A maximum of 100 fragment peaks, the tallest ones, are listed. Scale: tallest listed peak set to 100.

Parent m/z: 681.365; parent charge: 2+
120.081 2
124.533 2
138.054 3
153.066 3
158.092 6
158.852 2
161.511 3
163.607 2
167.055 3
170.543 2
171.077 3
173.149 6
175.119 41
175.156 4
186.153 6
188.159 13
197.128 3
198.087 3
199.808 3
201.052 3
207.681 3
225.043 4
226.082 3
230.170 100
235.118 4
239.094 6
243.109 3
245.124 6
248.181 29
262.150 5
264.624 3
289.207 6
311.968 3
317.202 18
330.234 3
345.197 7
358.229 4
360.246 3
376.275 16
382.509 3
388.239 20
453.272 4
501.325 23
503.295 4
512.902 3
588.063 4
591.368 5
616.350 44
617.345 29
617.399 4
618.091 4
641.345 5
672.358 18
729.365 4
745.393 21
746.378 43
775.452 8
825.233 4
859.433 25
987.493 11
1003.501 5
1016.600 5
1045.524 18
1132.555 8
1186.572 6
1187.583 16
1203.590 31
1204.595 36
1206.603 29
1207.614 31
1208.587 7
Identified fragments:
175.119,y_1 +R
262.150,y_2 +S
503.295,y_4 +QL
746.378,y_6 +EN
1045.524,y_9 +AID
317.202,b_1 +[+229.1629]-S
388.239,b_2 +A
501.325,b_3 +I
616.350,b_4 +D
745.393,b_5 +E
859.433,b_6 +N
987.493,b_7 +Q
158.092,y_1-NH3
245.124,y_2-NH3
289.207,a_1
360.246,a_2
672.358,precursor-H2O++
243.109,NQ internal
230.170,tag ion
Best match: [+229.1629]-SAIDENQLSR (0.99)
Molecular formula: C53[13C]4H97N16[15N]O21 | Explained intensity: 51% | Protein match: Chromatin-remodeling ATPase INO80 (INO80, Q9ULG1) | Location: 725-734

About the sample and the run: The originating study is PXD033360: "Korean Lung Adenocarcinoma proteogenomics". The sample was prepared from Homo sapiens. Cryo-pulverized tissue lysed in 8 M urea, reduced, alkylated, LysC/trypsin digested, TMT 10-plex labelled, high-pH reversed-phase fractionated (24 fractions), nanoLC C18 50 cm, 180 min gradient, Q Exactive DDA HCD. Sample details: material: lung tissue; clinical group: never-smoker lung adenocarcinoma without EGFR or ALK alteration; extract: tryptic peptides, high-pH reversed-phase fraction, global proteome; fraction: 17. Protease: trypsin. Fragmentation by HCD; spectra measured on Q Exactive.